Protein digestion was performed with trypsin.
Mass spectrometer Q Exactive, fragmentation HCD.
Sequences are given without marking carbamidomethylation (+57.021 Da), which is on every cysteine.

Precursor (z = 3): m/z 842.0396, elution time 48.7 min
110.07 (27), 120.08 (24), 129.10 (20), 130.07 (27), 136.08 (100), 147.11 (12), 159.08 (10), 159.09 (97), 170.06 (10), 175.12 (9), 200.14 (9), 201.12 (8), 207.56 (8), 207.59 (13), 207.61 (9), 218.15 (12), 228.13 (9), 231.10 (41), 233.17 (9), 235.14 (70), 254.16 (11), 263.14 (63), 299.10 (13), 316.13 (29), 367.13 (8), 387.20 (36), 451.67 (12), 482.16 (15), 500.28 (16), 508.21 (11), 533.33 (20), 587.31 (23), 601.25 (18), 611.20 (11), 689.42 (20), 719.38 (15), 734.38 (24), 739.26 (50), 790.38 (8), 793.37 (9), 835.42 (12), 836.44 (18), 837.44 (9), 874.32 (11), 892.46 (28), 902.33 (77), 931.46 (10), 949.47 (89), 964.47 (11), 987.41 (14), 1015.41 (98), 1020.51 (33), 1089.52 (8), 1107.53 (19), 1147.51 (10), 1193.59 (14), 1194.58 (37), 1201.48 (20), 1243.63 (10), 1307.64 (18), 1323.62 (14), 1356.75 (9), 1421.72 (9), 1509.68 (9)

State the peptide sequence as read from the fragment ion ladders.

Converting the precursor at m/z 842.0396 (3+) to neutral mass gives 2523.097 Da.

y series, read from the C-terminus, beginning at water plus a proton (19.018):
y2 231.10: +212.08 = a gap that may be D + P (this step gives no order)
y3 387.20: +156.10 = R
y4 500.28: +113.08 = L/I
y5 587.31: +87.03 = S
y6 734.38: +147.07 = F
y7 835.42: +101.04 = T
y8 892.46: +57.04 = G
y9 949.47: +57.01 = G
y10 1020.51: +71.04 = A
y11 1107.53: +87.02 = S
y12 1194.58: +87.05 = S
y13 1323.62: +129.04 = E
Final y -> MH+: 1200.48 = residues left unassigned

b series, N-terminal residue first, counted from a proton (1.007):
b ion 367.13: +366.12 = residues left unassigned
b ion 482.16: +115.03 = D
b ion 611.20: +129.04 = E
b ion 739.26: +128.06 = Q
b ion 902.33: +163.07 = Y
b ion 1015.41: +113.08 = L/I
b ion 1201.48: +186.07 = W

That gives [366.12 Da]DEQYLWESSAGGTFSLR[212.08 Da]; these steps do not settle the rest. Each L may be isoleucine.

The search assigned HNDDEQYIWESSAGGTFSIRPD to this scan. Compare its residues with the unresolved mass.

Gap 366.12 -> HND (366.129)
Gap 212.08 -> PD (212.080)
Calculated mass 2523.094 Da; observed 2523.097 Da.

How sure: near certain, 99%
Interpreted peaks:
- y2, 231.10
- y3, 387.20
- y4, 500.28
- y5, 587.31
- y6, 734.38
- y7, 835.42
- y8, 892.46
- y9, 949.47
- y10, 1020.51
- y11, 1107.53
- y12, 1194.58
- y13, 1323.62
- y14, 1509.68
- b3, 367.13
- b4, 482.16
- b5, 611.20
- b6, 739.26
- b7, 902.33
- b7++, 451.67
- b8, 1015.41
- b8++, 508.21
- b9, 1201.48
- b9++, 601.25
- b20++, 1147.51
- y9-H2O, 931.46
- y11-H2O, 1089.52
- a8, 987.41
- int SA, 159.08
- int SI, 201.12
- int RP, 254.16
- int WE, 316.13
- immonium H, 110.07
- immonium F, 120.08
- immonium Y, 136.08
- immonium W, 159.09